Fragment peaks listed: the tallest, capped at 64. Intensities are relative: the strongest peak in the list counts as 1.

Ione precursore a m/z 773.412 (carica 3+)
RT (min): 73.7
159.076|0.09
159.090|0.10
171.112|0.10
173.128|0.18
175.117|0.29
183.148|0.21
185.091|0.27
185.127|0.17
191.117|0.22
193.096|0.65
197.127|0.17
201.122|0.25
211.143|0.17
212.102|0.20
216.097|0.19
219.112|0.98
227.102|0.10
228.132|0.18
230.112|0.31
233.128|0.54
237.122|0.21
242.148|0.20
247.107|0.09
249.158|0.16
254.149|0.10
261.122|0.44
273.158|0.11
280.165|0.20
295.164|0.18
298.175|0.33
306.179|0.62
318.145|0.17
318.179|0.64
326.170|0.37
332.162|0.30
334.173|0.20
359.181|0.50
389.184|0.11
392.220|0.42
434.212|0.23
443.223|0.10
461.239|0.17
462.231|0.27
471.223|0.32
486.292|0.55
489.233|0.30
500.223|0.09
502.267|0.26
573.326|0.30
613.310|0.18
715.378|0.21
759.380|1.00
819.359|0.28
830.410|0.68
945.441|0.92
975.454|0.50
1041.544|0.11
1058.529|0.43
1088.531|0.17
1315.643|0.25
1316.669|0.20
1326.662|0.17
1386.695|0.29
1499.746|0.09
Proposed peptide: LAM[Oxidation]VAVGGIATQSVITGHGFPYI 90%
Modified residues: oxidation on M3
Chemical formula: C106H168N26O30S
Theoretical neutral mass: 2317.2140 Da
Matched intensity: 8%
Bond coverage: 6 of 22
From protein: Protein fucoxanthin chlorophyll a/c protein (Lhcr14, B7G503)
Order taken from the database: L1-A2, V4-A5, V6-G8, I9-F20, Y22-I23
Peak labels: b(2) (185.13), y(2) (295.16), b(3) (332.16), y(3) (392.22), b(5) (502.27), b(8) (715.38)

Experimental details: The sample is from Phaeodactylum tricornutum. Recorded for this sample: material: cells. The peptides result from digestion with trypsin. Mass spectrometer used: Q Exactive Plus.